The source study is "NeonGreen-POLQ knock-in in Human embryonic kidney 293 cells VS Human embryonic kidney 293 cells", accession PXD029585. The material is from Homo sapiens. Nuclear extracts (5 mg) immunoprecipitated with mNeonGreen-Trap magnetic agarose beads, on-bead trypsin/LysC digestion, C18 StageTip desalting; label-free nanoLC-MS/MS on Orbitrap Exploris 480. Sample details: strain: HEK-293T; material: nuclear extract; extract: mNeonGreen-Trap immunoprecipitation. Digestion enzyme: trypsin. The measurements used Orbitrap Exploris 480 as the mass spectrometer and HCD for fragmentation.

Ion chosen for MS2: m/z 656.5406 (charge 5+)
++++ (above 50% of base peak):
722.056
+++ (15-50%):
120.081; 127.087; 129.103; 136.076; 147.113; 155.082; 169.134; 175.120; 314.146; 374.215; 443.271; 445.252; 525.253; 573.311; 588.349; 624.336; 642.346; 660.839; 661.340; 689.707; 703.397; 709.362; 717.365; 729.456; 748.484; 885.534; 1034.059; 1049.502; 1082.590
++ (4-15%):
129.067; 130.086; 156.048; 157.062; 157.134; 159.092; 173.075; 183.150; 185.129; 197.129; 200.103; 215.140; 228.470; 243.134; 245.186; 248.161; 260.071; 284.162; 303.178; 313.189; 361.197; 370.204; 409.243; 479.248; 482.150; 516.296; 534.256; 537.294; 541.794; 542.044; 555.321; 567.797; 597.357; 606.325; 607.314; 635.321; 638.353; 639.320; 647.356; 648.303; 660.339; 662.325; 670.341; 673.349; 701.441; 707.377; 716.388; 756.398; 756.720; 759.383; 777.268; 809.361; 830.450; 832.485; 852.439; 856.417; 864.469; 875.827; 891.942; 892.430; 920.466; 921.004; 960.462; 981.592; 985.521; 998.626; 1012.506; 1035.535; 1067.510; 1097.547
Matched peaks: 147.113 = y1; 248.161 = y2; 729.456 = y7; 597.357 = y11^2; 703.397 = y13^2; 864.469 = y16^2; 921.004 = y17^2; 985.521 = y18^2; 1034.059 = y19^2; 689.707 = y19^3; 1082.590 = y20^2; 722.056 = y20^3; 756.398 = y21^3; 200.103 = b2; 313.189 = b3; 555.321 = b5; 642.346 = b6; 129.103 = y1-H2O; 130.086 = y1-NH3; 588.349 = y11-H2O^2; 409.243 = b4-NH3; 624.336 = b6-H2O; 1097.547 = b11-H2O; 284.162 = internal SPV; 662.325 = internal PELANH
Putative peptide: QAILESPVSSCPPELANHPDAQHKPGTILTK (prob. 99%)
Mods: none
Elemental formula: C143H232N40O46S
Theoretical neutral mass: 3277.6765 Da
Precursor mass error: -3.0 ppm
Explained intensity: 36%
Cleavages seen: 15 of 30
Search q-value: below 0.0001
From protein: Probable ATP-dependent RNA helicase DDX23 (DDX23, Q9BUQ8)
Location: 781-811
Organism: Homo sapiens
Neutral mass: 3277.667 Da
Order not shown by the fragments: Q1-A2, L4-E5, P7-S10, A16-H18, P19-D20, A21-K24, P25-L29